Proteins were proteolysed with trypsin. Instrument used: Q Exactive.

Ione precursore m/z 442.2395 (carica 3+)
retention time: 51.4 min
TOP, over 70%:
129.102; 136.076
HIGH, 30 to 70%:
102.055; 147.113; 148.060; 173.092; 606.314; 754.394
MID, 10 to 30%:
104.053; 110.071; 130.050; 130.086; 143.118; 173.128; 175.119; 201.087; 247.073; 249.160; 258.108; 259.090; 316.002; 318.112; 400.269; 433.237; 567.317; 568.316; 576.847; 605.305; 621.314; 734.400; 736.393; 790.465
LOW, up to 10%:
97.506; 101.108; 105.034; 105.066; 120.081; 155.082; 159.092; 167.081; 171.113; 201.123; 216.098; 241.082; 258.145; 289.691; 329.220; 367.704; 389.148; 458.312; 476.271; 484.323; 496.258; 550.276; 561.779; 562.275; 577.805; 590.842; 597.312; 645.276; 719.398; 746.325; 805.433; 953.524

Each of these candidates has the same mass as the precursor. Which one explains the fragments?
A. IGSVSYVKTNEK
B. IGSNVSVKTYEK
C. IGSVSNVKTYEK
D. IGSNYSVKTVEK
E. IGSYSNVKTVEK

D, sequence IGSNYSVKTVEK. Matched b and y ions by option: 5 for A, 6 for B, 5 for C, 8 for D and 6 for E.

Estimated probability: 90%
Marked peaks:
K immonium: 101.11
E immonium: 102.06
y(1)-H2O: 129.10
y(1)-NH3: 130.09
Y immonium: 136.08
a(2): 143.12
y(1): 147.11
b(2): 171.11
b(3): 258.15
VKT internal: 329.22
y(4): 476.27
y(10)++: 577.81
y(11)-H2O++: 597.31
y(11)++: 606.31
y(7): 790.47
y(8): 953.52